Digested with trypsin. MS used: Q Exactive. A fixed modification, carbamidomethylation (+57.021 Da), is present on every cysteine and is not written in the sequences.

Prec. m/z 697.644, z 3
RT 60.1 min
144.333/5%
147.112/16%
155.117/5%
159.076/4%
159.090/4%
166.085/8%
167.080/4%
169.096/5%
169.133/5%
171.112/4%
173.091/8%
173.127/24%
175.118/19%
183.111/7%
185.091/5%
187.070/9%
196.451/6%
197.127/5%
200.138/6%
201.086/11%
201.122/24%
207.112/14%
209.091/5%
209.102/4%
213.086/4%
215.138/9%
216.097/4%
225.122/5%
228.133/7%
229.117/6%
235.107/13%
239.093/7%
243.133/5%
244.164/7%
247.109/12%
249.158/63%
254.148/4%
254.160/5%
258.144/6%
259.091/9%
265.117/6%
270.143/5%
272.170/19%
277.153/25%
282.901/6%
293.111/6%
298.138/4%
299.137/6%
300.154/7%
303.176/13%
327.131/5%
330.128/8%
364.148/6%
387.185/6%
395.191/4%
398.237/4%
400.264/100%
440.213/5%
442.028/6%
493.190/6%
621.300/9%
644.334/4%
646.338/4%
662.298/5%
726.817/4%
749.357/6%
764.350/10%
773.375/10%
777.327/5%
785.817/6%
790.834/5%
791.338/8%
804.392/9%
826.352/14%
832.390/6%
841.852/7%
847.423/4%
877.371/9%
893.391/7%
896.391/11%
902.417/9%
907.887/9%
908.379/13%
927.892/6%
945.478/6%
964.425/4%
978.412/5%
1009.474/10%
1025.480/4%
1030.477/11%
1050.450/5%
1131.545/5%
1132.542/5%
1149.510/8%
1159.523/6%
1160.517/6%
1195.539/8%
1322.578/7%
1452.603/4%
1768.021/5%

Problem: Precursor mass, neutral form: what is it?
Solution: Evaluating 3 × (m/z − 1.00728) gives 2089.910 Da.

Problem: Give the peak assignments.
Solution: 147.112 (y1); 249.158 (a2); 277.153 (b2); 330.128 (internal AEE); 364.148 (internal YAE); 400.264 (y3); 440.213 (b3); 493.190 (internal YAEE); 644.334 (y5); 773.375 (y6); 790.834 (y12²⁺); 791.338 (y12²⁺ isotope); 826.352 (y13²⁺); 902.417 (y7); 907.887 (y14²⁺); 1030.477 (y8); 1159.523 (y9); 1160.517 (y9 isotope); 1322.578 (y10)

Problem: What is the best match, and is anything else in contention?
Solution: LYYAEEYEQEEEDPRK
Confidence in the match: confident, 99%
Runners-up: -

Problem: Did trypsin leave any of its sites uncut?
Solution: The peptide has 1, after R15.

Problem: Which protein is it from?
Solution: 1-phosphatidylinositol 4,5-bisphosphate phosphodiesterase gamma (plcg2, A0A671USD7), residues 497 to 512.

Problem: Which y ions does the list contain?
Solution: y1, y3, y5, y6, y7, y8, y9, y10, y12, y13 and y14.

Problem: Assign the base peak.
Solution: What appears at m/z 400.264 is y3, namely the last 3 residues (PRK), charge 1+.